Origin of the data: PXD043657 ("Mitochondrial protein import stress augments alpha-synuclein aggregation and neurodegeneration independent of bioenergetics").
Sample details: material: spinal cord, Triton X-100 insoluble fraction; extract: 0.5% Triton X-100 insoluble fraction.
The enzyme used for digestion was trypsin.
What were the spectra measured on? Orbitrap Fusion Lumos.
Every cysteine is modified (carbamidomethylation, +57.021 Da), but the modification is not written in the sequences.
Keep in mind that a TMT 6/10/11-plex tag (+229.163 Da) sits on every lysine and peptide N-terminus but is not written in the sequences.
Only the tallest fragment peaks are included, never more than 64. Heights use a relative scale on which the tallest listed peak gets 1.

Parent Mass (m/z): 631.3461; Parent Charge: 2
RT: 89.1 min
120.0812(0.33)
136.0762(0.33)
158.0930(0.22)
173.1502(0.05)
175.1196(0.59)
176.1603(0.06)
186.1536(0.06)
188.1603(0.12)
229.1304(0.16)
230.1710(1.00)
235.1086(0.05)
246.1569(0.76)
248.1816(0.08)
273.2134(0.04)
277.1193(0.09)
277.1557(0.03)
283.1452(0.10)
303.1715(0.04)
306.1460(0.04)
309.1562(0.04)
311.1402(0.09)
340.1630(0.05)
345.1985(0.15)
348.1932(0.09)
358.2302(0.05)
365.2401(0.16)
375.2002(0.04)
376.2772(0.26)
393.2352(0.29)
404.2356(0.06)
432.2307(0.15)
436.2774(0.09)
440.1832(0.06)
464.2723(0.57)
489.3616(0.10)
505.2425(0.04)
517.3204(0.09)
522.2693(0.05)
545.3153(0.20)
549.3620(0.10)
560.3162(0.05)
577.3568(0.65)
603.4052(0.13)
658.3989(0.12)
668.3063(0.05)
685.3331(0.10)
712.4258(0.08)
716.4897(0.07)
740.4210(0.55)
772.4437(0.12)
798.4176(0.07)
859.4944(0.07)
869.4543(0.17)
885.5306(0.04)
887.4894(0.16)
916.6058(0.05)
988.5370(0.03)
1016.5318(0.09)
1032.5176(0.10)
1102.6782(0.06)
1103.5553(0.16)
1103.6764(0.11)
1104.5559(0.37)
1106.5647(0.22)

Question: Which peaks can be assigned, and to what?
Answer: [(120.0812, "imm. F"), (136.0762, "imm. Y"), (158.0930, "y1-17"), (175.1196, "y1"), (229.1304, "y2-17"), (230.1710, "cleaved tag"), (246.1569, "y2"), (277.1193, "FE internal"), (277.1557, "IY internal"), (283.1452, "YF-28 internal"), (311.1402, "YF internal"), (348.1932, "AIY internal"), (365.2401, "a1"), (375.2002, "y3"), (393.2352, "b1"), (436.2774, "a2"), (440.1832, "YFE internal"), (464.2723, "b2"), (505.2425, "y4-17"), (522.2693, "y4"), (549.3620, "a3"), (577.3568, "b3"), (668.3063, "y5-17"), (685.3331, "y5"), (712.4258, "a4"), (740.4210, "b4"), (798.4176, "y6"), (859.4944, "a5"), (869.4543, "y7"), (887.4894, "b5"), (988.5370, "a6"), (1016.5318, "b6")]

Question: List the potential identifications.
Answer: YAIYFEAR (99%)

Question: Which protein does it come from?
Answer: Laminin subunit alpha-2 (Lama2, Q60675), residues 1251 to 1258.

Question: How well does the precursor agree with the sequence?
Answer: theoretical_mz=631.3426; error=+5.6 ppm.

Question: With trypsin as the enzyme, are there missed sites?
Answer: Zero missed sites.

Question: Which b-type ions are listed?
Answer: b1, b2, b3, b4, b5 and b6.